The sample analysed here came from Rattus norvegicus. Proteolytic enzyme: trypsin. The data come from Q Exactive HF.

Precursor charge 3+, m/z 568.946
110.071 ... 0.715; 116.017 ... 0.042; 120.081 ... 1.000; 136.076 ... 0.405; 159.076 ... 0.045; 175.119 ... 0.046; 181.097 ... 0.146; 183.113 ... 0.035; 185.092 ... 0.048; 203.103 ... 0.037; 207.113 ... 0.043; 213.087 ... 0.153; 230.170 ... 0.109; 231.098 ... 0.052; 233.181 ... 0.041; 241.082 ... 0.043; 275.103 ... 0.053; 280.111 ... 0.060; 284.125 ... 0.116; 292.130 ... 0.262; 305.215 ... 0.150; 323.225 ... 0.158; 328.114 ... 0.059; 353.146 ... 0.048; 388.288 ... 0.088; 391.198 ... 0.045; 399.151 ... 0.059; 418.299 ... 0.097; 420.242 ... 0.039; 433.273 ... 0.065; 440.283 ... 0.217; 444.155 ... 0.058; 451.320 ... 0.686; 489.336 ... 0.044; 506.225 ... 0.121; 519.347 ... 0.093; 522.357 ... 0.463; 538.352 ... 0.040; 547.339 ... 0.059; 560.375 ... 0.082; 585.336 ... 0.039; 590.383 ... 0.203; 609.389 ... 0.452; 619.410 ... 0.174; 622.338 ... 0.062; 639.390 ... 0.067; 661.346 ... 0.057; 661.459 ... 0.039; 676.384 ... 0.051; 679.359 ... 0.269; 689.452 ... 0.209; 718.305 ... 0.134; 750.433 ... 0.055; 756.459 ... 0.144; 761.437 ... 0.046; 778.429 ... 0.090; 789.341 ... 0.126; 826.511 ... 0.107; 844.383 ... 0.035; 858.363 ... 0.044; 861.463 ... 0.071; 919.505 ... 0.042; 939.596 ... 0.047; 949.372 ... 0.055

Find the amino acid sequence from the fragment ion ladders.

Precursor: m/z 568.946; charge: 3+; neutral mass: 1703.816 Da.

y fragments, read from the C-terminus, starting with one water and one proton (19.018):
y1 451.320: +432.302 = K(+304.21)
y2 522.357: +71.037 = A
y3 609.389: +87.032 = S
y4 756.459: +147.070 = F
Last y -> MH+ (whole peptide): 948.36 = an unread stretch

Start at 1.007 (a proton) and follow the b series from the N-terminus:
b2 292.130: +291.123 = tentatively Q + Y, order unknown
b3 391.198: +99.068 = V
b4 506.225: +115.027 = D
b6 718.305: +212.080 = tentatively D + P, order unknown
b7 789.341: +71.036 = A
b8 949.372: +160.031 = C(+57.02)

That gives (291.123 Da)VD(212.080 Da)AC(+57.02)FSAK(+304.21); these steps do not settle the rest.

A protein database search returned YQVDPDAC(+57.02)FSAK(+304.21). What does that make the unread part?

Gap 291.123 -> YQ (291.122)
Gap 212.080 -> PD (212.080)
Peptide mass: 1703.815 Da (calculated).

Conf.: very strong
Ions assigned: 120.081 Imm-F | 136.076 Imm-Y | 159.076 internal SA | 185.092 internal DP-CO | 213.087 internal DP | 275.103 b2-NH3 | 284.125 internal PDA | 292.130 b2 | 305.215 whole tag | 328.114 internal DPD | 391.198 b3 | 399.151 internal DPDA | 444.155 internal PDAC(+57.02) | 451.320 y1 | 506.225 b4 | 522.357 y2 | 609.389 y3 | 718.305 b6 | 756.459 y4 | 789.341 b7 | 949.372 b8